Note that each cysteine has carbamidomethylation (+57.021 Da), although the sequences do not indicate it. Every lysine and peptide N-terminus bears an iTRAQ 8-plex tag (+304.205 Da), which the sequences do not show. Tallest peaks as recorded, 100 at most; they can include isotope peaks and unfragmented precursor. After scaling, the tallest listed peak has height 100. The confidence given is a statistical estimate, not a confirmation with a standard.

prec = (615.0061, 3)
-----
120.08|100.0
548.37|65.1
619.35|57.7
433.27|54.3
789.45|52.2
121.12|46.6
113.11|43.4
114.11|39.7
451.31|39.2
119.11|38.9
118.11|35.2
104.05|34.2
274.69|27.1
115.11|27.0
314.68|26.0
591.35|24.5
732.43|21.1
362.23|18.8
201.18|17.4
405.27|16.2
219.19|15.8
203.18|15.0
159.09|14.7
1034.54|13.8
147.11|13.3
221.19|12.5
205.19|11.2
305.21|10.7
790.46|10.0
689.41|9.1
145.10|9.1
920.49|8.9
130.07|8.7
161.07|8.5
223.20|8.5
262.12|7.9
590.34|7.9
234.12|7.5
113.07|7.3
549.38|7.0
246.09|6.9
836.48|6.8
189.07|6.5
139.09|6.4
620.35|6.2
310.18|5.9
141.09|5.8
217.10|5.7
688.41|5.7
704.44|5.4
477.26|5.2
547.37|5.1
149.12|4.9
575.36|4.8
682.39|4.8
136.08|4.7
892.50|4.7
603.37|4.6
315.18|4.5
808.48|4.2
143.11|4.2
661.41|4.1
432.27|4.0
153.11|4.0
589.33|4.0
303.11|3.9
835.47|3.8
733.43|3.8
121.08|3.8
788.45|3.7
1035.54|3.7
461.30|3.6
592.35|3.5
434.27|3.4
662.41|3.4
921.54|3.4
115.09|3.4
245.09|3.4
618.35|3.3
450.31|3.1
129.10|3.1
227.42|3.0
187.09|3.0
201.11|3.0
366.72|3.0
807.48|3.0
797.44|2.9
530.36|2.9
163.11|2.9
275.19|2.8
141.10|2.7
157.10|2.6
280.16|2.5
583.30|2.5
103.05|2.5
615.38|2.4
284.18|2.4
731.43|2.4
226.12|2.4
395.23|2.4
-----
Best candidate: GAWLGMNFNPK
Match confidence: 99%
Alternatives: -
Modifications: only the fixed ones
Molecular formula: C71[13C]14H131N21[15N]2O20S
Matched intensity: 61%
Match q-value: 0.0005
Measured neutral mass: 1841.996 Da
Peak labels: 548.37 y2, 619.35 b3, 433.27 b2, 789.45 b5, 121.12 reporter, 113.11 reporter, 114.11 reporter, 451.31 y1, 119.11 reporter, 118.11 reporter, 104.05 immonium M, 274.69 y2^2+, 115.11 reporter, 591.35 a3, 732.43 b4, 362.23 b1, 405.27 a2, 159.09 immonium W, 1034.54 b7, 305.21 intact tag, 790.46 b5 isotope, 920.49 b6, 161.07 int(GM-28), 549.38 y2 isotope, 189.07 int(GM), 620.35 b3 isotope, 892.50 a6, 733.43 b4 isotope, 1035.54 b7 isotope, 592.35 a3 isotope, 434.27 b2 isotope, 275.19 y2^2+ isotope

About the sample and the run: Organism of origin: Capra hircus. Conditions of this sample: strain: Anhui white goat; material: ovary; itraq mix: prepubertal and pubertal ovaries. Proteolytic enzyme: trypsin. Instrument of acquisition: Q Exactive HF.